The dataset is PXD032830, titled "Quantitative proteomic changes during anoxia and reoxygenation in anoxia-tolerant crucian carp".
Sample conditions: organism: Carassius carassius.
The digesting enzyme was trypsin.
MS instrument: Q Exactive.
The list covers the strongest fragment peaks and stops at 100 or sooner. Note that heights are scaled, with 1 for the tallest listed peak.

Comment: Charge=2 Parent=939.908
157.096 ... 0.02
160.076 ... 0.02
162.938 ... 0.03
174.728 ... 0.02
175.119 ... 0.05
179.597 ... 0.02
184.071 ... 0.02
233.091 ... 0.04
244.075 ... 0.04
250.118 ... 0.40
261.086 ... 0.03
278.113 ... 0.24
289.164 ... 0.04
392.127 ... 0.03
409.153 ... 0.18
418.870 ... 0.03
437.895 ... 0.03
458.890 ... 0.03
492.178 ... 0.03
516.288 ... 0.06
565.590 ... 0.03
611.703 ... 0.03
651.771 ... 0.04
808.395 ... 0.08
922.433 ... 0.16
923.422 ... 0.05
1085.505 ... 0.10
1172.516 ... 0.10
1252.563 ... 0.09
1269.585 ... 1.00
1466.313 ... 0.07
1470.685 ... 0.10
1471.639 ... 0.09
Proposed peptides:
#1 NYMSNPSYNYEQVNR, 0.99
Mods: none; Molecular formula: C80H115N23O28S; Share of listed intensity explained: 75%; Bond coverage: 9 of 14; Residues the ladder does not order: N1-Y2, S4-N5, P6-S7, Y10-E11, Q12-V13
What each peak is:
- y1, 175.119
- a2, 250.118
- b2-NH3, 261.086
- b2, 278.113
- y2, 289.164
- b3-NH3, 392.127
- b3, 409.153
- y4, 516.288
- y6, 808.395
- y7, 922.433
- y8, 1085.505
- y10-NH3, 1252.563
- y10, 1269.585